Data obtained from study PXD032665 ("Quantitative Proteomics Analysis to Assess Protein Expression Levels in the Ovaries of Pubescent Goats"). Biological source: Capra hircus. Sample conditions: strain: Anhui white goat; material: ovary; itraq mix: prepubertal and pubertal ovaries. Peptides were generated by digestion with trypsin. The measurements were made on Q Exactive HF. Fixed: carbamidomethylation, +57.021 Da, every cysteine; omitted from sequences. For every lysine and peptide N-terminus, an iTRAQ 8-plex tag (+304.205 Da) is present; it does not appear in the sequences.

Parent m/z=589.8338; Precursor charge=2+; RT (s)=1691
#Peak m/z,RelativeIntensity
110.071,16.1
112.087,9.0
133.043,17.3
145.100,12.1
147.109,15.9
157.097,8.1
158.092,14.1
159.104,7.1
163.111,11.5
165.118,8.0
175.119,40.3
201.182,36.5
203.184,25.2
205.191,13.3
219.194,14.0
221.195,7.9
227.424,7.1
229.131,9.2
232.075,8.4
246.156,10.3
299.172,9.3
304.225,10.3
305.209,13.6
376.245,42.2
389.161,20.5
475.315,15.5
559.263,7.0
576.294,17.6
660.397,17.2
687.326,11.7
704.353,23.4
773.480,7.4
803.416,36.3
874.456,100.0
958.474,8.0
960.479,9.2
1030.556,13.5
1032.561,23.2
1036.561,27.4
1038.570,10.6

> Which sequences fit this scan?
{"AVQGLCAR": "confident"}

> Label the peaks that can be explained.
175.12 y1 | 246.16 y2 | 576.29 y5 | 704.35 y6 | 803.42 y7 | 376.25 b1 | 475.32 b2 | 660.40 b4 | 773.48 b5 | 158.09 y1-NH3 | 229.13 y2-NH3 | 389.16 y3-NH3 | 559.26 y5-NH3 | 687.33 y6-NH3 | 299.17 internal QGL | 112.09 R-NH3 immonium | 133.04 C(cam) immonium

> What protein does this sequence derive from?
WD repeat-containing protein 81 (WDR81, A0A452G9D8), residues 796 to 803.

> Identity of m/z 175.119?
The peak at m/z 175.119 is assigned to y1, which represents the last residue (R), charge 1+.

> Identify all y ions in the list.
y1, y2, y5, y6 and y7.

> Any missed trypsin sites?
Count: 0.